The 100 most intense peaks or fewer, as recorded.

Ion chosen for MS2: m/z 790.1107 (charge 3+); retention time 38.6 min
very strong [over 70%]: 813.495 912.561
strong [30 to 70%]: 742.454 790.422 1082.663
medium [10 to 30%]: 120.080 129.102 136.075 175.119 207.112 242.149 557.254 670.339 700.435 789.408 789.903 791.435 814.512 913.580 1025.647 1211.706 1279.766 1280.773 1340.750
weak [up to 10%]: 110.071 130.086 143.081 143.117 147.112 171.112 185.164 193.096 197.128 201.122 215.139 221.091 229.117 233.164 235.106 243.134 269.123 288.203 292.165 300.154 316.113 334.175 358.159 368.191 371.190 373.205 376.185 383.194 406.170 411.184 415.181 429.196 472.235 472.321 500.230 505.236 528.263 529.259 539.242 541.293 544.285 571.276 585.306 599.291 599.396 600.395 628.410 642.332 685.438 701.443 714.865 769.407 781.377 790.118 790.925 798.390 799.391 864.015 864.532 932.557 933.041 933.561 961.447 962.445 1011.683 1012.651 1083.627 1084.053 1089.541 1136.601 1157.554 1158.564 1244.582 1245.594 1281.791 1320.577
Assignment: SFGNVHGVYKPGNVVLTPTILR
Probability correct: 0.99
Modifications: none; Monoisotopic mass: 2367.3063 Da; Precursor error: +1.7 ppm; Explained intensity: 20%; Bonds covered: 11 of 21; Measured neutral mass: 2367.310 Da; Order not fixed by the main ion series: S1-F2, G3-N4, G7-V8, P11-L16, P18-I20
Labelled peaks: 110.07 imm(H) | 120.08 imm(F) | 136.08 imm(Y) | 175.12 y1 | 207.11 a2 | 235.11 b2 | 288.20 y2 | 406.17 b4 | 505.24 b5 | 599.40 y5 | 600.40 y5 isotope | 670.34 b13-H2O++ | 700.44 y6 | 701.44 y6 isotope | 769.41 b15-H2O++ | 781.38 b8-NH3 | 798.39 b8 | 799.39 b8 isotope | 864.02 y16++ | 932.56 y17++ | 961.45 b9 | 962.45 b9 isotope | 1089.54 b10 | 1279.77 y12 | 1280.77 y12 isotope

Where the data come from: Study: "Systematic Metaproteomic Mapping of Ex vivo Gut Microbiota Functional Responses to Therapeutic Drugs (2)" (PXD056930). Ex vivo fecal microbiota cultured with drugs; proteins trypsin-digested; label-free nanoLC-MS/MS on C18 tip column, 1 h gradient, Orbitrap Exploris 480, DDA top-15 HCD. Sample conditions: organism: human gut metagenome; material: feces (ex vivo cultured gut microbiota). Enzymatic digestion was performed using trypsin. The instrument in this experiment was Orbitrap Exploris 480; ions were fragmented by HCD.